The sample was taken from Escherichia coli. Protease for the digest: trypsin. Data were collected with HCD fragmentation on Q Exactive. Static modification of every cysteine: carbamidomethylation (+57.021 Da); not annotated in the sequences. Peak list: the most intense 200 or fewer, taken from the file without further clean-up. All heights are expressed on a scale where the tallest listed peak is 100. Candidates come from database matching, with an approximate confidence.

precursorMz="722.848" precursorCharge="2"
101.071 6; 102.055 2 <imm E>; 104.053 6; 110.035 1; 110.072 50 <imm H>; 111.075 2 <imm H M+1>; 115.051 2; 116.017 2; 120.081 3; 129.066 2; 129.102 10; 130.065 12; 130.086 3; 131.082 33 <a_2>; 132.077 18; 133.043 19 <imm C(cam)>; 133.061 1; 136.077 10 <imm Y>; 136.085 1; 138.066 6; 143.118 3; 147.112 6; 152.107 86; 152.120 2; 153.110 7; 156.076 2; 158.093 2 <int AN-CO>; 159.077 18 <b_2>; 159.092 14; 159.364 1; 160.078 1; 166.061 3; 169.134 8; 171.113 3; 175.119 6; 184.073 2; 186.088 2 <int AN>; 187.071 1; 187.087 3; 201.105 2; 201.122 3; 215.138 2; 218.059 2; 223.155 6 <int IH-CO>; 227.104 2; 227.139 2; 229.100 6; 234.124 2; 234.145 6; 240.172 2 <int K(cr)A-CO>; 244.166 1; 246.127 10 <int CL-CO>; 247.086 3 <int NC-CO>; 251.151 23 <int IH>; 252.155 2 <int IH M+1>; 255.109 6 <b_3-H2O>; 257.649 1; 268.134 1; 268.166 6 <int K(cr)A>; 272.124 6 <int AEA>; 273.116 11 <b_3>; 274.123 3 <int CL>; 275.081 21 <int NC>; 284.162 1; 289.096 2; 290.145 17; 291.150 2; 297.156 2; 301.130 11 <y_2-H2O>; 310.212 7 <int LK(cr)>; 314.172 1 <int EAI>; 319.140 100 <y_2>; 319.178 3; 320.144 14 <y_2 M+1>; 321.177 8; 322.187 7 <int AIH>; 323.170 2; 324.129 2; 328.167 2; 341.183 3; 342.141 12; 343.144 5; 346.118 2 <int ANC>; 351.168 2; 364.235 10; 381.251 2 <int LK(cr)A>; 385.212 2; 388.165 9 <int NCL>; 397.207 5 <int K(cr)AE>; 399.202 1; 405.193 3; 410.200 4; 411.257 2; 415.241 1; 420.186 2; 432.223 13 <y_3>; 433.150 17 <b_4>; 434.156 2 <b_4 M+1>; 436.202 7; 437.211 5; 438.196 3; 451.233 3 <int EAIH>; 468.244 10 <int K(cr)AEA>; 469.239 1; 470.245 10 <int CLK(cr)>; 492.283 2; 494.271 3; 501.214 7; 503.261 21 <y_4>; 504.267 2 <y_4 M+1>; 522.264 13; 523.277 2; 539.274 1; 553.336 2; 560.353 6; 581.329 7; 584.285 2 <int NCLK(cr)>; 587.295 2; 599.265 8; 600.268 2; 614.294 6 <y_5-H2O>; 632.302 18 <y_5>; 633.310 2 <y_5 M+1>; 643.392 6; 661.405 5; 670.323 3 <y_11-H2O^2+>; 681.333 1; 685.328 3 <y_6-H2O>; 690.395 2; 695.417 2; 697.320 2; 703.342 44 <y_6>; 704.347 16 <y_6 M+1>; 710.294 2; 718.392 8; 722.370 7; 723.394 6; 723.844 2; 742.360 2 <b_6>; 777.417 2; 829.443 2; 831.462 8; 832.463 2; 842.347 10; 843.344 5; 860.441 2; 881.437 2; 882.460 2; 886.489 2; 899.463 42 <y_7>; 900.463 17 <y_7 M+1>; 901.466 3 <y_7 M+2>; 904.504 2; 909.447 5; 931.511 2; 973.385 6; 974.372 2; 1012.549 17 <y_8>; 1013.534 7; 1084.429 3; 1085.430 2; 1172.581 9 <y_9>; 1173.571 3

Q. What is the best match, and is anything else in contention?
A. SANCLK(cr)AEAIHY, probability 90%

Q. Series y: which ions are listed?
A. y2, y3, y4, y5, y6, y7, y8 and y9.

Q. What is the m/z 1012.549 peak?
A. It is y_8 at m/z 1012.549: the last 8 residues (LKAEAIHY), charge 1+.

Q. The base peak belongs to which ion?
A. m/z 319.140 is due to y_2, that is, the last 2 residues (HY), charge 1+.